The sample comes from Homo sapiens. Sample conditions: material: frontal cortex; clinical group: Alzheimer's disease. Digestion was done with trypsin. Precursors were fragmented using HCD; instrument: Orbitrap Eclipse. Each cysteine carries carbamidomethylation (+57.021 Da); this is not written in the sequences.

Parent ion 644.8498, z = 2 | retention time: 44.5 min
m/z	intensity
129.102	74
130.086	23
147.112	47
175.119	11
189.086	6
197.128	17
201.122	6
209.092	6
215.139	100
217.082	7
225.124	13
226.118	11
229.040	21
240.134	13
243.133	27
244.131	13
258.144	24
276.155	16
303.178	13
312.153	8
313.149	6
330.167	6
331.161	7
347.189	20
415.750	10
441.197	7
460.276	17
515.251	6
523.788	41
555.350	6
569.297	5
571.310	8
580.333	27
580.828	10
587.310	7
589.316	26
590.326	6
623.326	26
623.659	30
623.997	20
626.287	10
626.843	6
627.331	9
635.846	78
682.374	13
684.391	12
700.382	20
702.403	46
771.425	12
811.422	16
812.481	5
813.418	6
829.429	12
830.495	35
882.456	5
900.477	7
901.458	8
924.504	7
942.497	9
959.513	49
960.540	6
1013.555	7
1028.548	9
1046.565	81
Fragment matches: 129.102 y1-18 | 130.086 y1-17 | 147.112 y1 | 189.086 internal-SE-28 | 201.122 internal-LS | 215.139 a2 | 217.082 internal-SE | 225.124 b2-18 | 243.133 b2 | 258.144 y2-18 | 276.155 y2 | 312.153 b3-18 | 330.167 b3 | 347.189 y3 | 415.750 y7^2 | 441.197 b4-18 | 460.276 y4 | 523.788 y9^2 | 569.297 b5-18 | 571.310 y5-18 | 580.333 y10^2 | 587.310 b5 | 589.316 y5 | 635.846 precursor-18^2 | 682.374 b6-18 | 684.391 y6-18 | 700.382 b6 | 702.403 y6 | 811.422 b7-18 | 812.481 y7-18 | 829.429 b7 | 830.495 y7 | 924.504 b8-18 | 942.497 b8 | 1013.555 b9 | 1028.548 y9-18 | 1046.565 y9
Assignment: ELSEKLELAEK [0.99]
PTMs: none | Precursor mass error: -5.5 ppm | Cleavages seen: 10 of 10 | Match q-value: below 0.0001 | Organism: Homo sapiens | Measured neutral mass: 1287.685 Da | Residues whose order the peaks leave open: none